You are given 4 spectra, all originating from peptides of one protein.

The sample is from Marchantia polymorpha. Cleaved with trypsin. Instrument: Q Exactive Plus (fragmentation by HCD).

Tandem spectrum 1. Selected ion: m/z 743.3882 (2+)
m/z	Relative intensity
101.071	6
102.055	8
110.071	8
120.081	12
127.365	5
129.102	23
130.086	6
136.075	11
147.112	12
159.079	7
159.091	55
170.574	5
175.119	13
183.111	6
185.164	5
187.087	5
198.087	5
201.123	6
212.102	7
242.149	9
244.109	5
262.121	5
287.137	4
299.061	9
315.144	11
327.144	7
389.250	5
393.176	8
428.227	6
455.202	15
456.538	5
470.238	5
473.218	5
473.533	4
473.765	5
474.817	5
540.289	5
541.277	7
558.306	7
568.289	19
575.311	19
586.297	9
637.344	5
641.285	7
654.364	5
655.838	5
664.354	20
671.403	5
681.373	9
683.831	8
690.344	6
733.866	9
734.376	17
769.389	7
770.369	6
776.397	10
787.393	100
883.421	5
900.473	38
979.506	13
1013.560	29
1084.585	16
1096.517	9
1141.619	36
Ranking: {"GTWGALLPDGENKK": "high"}
Fragment matches: 147.112 y1+, 389.250 y3+, 575.311 y5+, 690.344 y6+, 787.393 y7+, 900.473 y8+, 1013.560 y9+, 1084.585 y10+, 1141.619 y11+, 664.354 y12++, 159.079 b2+, 473.218 b5+, 586.297 b6+, 129.102 y1-H2O+, 130.086 y1-NH3+, 769.389 y7-H2O+, 770.369 y7-NH3+, 655.838 y12-NH3++, 327.144 b3-H2O+, 455.202 b5-H2O+, 568.289 b6-H2O+, 681.373 b7-H2O+, 558.306 a6+, 734.376 p-H2O++, 242.149 GAL internal, 244.109 WG internal, 315.144 WGA internal, 428.227 WGAL internal, 641.285 PDGENK internal, 102.055 immonium E, 159.091 immonium W

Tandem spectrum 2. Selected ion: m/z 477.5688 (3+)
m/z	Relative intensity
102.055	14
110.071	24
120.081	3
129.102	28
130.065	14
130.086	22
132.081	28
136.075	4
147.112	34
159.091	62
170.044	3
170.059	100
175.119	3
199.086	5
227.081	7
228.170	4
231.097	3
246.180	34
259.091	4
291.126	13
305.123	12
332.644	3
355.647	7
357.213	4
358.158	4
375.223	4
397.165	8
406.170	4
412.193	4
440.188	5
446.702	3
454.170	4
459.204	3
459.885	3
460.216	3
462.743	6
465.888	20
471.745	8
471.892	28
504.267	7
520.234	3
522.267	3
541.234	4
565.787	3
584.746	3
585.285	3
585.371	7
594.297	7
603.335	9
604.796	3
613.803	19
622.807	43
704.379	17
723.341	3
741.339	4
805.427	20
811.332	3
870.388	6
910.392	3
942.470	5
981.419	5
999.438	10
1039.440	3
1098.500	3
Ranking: {"WGGSTHTTVEEVK": "high"}
Fragment matches: 147.112 y1+, 246.180 y2+, 375.223 y3+, 504.267 y4+, 603.335 y5+, 704.379 y6+, 805.427 y7+, 471.745 y8++, 522.267 y9++, 565.787 y10++, 594.297 y11++, 622.807 y12++, 129.102 y1-H2O+, 130.086 y1-NH3+, 228.170 y2-H2O+, 357.213 y3-H2O+, 462.743 y8-H2O++, 585.285 y11-H2O++, 613.803 y12-H2O++, 471.892 p-NH3+++, 231.097 EE-CO internal, 259.091 EE internal, 358.158 VEE internal, 459.204 TVEE internal, 102.055 immonium E, 110.071 immonium H, 159.091 immonium W

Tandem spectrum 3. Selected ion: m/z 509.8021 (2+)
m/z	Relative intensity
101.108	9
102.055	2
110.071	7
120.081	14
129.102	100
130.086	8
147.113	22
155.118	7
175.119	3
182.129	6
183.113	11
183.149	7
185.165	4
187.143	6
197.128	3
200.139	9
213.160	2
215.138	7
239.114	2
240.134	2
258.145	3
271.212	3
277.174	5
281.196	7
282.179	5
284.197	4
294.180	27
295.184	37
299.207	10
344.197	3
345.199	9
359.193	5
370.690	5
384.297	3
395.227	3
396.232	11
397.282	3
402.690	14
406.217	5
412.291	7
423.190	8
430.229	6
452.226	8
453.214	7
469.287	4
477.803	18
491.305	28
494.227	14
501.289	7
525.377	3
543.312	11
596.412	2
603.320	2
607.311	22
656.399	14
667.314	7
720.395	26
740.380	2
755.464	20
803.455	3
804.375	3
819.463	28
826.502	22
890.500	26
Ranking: {"KAVILAM[Oxidation]EK": "high"}
Fragment matches: 147.113 y1+, 423.190 y3+, 494.227 y4+, 607.311 y5+, 720.395 y6+, 819.463 y7+, 890.500 y8+, 200.139 b2+, 299.207 b3+, 412.291 b4+, 525.377 b5+, 596.412 b6+, 129.102 y1-H2O+, 130.086 y1-NH3+, 258.145 y2-H2O+, 359.193 y3-CH4SO+, 430.229 y4-CH4SO+, 543.312 y5-CH4SO+, 656.399 y6-CH4SO+, 755.464 y7-CH4SO+, 826.502 y8-CH4SO+, 182.129 b2-H2O+, 183.113 b2-NH3+, 281.196 b3-H2O+, 282.179 b3-NH3+, 101.108 a1+, 271.212 a3+, 384.297 a4+, 477.803 p-CH4SO++, 501.289 p-NH3++, 284.197 AVI internal, 397.282 AVIL internal, 102.055 immonium E

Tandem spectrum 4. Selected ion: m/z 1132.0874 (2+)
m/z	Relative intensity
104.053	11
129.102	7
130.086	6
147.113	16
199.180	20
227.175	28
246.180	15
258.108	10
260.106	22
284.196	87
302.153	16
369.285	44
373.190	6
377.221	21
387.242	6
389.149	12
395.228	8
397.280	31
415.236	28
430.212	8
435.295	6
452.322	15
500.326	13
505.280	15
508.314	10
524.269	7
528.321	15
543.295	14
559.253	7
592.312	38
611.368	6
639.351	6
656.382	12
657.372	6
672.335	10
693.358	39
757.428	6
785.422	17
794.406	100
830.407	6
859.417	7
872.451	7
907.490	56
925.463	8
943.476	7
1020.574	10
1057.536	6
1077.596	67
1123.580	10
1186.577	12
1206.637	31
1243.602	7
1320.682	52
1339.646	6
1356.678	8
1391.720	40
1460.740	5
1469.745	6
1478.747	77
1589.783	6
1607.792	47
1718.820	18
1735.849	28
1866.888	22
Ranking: {"LLGLMQESANEGLITTSQMVK": "high"}
Fragment matches: 147.113 y1+, 246.180 y2+, 377.221 y3+, 505.280 y4+, 592.312 y5+, 693.358 y6+, 794.406 y7+, 907.490 y8+, 1020.574 y9+, 1077.596 y10+, 1206.637 y11+, 1320.682 y12+, 1391.720 y13+, 1478.747 y14+, 1607.792 y15+, 1735.849 y16+, 1866.888 y17+, 227.175 b2+, 284.196 b3+, 397.280 b4+, 528.321 b5+, 656.382 b6+, 785.422 b7+, 872.451 b8+, 1057.536 b10+, 1186.577 b11+, 1243.602 b12+, 1356.678 b13+, 129.102 y1-H2O+, 130.086 y1-NH3+, 1460.740 y14-H2O+, 1589.783 y15-H2O+, 1718.820 y16-NH3+, 859.417 y16-H2O++, 639.351 b6-NH3+, 1339.646 b13-NH3+, 199.180 a2+, 369.285 a4+, 500.326 a5+, 757.428 a7+, 1123.580 p-NH3++, 258.108 QE internal, 260.106 MQ internal, 302.153 GLM internal, 373.190 LMQ internal, 389.149 MQE internal, 415.236 LGLM internal, 430.212 GLMQ internal, 104.053 immonium M

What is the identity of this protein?
MI domain-containing protein (AXG93_4343s1630, A0A176VVE9).

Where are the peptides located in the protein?
GTWGALLPDGENKK (79-92), WGGSTHTTVEEVK (275-287), KAVILAMEK (325-333), LLGLMQESANEGLITTSQMVK (637-657).

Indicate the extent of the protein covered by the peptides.
The sequence coverage is 57 of 711 residues, equal to 8%.